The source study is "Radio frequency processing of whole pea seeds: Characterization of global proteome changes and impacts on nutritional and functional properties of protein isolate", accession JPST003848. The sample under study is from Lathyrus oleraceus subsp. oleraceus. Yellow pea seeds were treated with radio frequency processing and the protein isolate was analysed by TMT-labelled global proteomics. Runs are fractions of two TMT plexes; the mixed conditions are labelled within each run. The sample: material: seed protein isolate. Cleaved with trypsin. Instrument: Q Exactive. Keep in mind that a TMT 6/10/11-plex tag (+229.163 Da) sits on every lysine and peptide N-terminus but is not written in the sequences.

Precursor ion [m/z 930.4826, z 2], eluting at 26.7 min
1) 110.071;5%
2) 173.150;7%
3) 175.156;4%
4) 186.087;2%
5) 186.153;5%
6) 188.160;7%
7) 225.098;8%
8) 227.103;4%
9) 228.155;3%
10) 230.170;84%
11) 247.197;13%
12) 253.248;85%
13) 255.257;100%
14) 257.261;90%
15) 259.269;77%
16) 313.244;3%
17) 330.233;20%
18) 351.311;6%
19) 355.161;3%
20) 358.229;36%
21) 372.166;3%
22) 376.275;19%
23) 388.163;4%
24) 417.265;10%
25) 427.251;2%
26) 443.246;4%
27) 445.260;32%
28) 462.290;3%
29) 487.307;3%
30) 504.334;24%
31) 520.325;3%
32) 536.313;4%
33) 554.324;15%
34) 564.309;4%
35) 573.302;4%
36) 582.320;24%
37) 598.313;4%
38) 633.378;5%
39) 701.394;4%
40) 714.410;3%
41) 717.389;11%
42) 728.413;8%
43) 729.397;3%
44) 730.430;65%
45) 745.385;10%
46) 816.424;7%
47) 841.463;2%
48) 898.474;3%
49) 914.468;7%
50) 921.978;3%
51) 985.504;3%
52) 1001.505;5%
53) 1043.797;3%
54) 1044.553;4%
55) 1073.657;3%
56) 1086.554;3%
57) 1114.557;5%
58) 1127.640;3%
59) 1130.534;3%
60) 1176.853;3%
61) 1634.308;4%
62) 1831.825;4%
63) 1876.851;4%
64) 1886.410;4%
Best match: none found